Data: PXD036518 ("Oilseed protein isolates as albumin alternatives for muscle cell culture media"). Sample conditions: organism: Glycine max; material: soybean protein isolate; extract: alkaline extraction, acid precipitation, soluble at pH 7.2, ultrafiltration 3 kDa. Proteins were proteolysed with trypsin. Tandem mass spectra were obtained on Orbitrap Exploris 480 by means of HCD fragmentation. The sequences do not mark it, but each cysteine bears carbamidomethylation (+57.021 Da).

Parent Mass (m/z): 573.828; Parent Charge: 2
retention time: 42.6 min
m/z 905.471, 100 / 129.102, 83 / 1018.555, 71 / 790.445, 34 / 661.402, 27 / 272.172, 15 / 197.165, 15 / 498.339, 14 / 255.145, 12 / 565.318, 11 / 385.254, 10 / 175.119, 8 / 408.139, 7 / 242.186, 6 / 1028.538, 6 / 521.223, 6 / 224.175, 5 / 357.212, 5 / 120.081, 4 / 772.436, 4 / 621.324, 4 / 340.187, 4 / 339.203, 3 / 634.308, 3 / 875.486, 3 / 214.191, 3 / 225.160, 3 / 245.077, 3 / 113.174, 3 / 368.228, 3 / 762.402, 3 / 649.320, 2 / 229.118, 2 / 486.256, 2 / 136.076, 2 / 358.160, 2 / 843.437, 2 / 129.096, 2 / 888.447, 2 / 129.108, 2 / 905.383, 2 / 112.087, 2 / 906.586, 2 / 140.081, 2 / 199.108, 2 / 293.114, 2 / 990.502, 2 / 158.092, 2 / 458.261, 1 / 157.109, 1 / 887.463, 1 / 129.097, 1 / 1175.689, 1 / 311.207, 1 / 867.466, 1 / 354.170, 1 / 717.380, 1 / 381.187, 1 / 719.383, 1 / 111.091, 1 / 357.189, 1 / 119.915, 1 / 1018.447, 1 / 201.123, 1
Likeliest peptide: KLDEYLLPR - near certain, 99%
Mods: none
Chemical formula: C53H87N13O15
Calculated mass: 1145.6445 Da
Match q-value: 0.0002
Order taken from the database: none
Peak labels:
* 112.087 = imm(R-NH3)
* 136.076 = imm(Y)
* 157.109 = y1-H2O
* 158.092 = y1-NH3
* 175.119 = y1
* 201.123 = LD-CO internal
* 214.191 = a2
* 224.175 = b2-H2O
* 225.160 = b2-NH3
* 229.118 = LD internal
* 242.186 = b2
* 245.077 = DE internal
* 255.145 = y2-NH3
* 272.172 = y2
* 293.114 = EY internal
* 339.203 = b3-H2O
* 340.187 = b3-NH3
* 357.212 = b3
* 358.160 = LDE internal
* 368.228 = y3-NH3
* 385.254 = y3
* 408.139 = DEY internal
* 458.261 = a4
* 486.256 = b4
* 498.339 = y4
* 521.223 = LDEY internal
* 565.318 = p-NH3^2
* 621.324 = a5
* 649.320 = b5
* 661.402 = y5
* 762.402 = b6
* 772.436 = y6-H2O
* 790.445 = y6
* 875.486 = b7
* 887.463 = y7-H2O
* 888.447 = y7-NH3
* 905.471 = y7
* 1018.555 = y8